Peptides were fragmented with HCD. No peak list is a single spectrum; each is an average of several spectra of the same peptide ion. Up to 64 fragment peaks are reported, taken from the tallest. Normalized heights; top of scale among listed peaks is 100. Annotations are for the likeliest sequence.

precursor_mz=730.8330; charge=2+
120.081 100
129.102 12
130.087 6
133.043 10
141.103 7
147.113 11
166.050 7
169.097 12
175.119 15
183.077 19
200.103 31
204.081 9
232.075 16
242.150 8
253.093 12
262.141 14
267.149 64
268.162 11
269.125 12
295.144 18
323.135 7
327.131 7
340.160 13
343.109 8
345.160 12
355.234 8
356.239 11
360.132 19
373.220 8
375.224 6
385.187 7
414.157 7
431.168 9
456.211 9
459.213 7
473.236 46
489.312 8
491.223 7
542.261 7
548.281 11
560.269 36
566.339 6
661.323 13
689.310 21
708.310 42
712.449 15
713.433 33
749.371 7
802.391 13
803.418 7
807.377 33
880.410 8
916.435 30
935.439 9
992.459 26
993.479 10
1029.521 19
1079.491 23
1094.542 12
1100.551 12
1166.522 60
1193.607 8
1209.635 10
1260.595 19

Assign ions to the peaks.
175.119 y1+, 548.281 y5+, 708.310 y6+, 807.377 y7+, 935.439 y8+, 992.459 y9+, 1079.491 y10+, 1166.522 y11+, 295.144 b2+, 459.213 y8-H2O++, 267.149 a2+, 120.081 imm F, 133.043 imm C(cam), 993.479 y9+ isotope

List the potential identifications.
{"FFSSGQVC(+57.02)TNGTR": "near certain"}

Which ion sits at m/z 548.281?
m/z 548.281 corresponds to y5+, i.e. the last 5 residues (TNGTR), charge 1+.

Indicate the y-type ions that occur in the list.
y1, y5, y6, y7, y8, y9, y10 and y11.

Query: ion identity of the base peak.
m/z 120.081 is assigned as imm F, that is, the immonium ion of phenylalanine.

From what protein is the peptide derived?
Betaine aldehyde dehydrogenase (betB, P17445), residues 279 to 291.